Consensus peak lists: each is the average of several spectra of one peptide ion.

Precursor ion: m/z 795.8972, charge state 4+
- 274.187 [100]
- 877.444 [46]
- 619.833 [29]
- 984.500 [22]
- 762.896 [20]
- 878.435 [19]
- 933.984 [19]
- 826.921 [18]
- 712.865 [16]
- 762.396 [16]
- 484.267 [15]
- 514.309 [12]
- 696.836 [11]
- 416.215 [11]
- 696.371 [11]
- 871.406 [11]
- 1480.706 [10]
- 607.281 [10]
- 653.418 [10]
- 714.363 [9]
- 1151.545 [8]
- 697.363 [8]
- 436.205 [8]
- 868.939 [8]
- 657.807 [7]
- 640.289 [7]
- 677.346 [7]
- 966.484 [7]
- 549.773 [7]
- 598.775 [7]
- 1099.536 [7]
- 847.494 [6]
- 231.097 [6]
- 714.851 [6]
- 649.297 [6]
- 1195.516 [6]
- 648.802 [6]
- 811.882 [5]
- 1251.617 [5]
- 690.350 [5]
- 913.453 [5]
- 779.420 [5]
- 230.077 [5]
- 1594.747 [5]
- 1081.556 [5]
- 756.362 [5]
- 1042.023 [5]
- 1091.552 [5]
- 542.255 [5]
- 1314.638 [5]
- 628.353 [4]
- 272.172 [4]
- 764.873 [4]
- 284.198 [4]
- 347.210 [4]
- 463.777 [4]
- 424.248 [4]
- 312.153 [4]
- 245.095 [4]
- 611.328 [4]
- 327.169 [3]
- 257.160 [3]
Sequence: KFAHSN[Deamidated]GQLNDTLTEVADGTLRDLGHDVR, moderate, 70%; KFAHSNGQLN[Deamidated]DTLTEVADGTLRDLGHDVR, very low, 25%
Fragment matches under the best match: y2 (274.187) | y16++ (877.444) | y11++ (619.833) | y14++ M+1 (762.896) | y17++ (933.984) | y15++ (826.921) | y13++ (712.865) | y14++ (762.396) | b4 (484.267) | y6 (696.371) | b8 (871.406) | b11++ (607.281) | y6 M+1 (697.363) | b8++ (436.205) | y16-NH3++ (868.939) | b12++ (657.807) | y12++ (677.346) | b9-H2O (966.484) | b10++ (549.773) | b11-NH3++ (598.775) | int TE (231.097) | b12-NH3++ (649.297) | b12-H2O++ (648.802) | int ND (230.077) | b14-NH3++ (756.362) | y19++ (1042.023) | b14++ (764.873) | b3 (347.210) | y2-NH3 (257.160)

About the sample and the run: This sample is of Escherichia coli origin. Peptides were fragmented with HCD.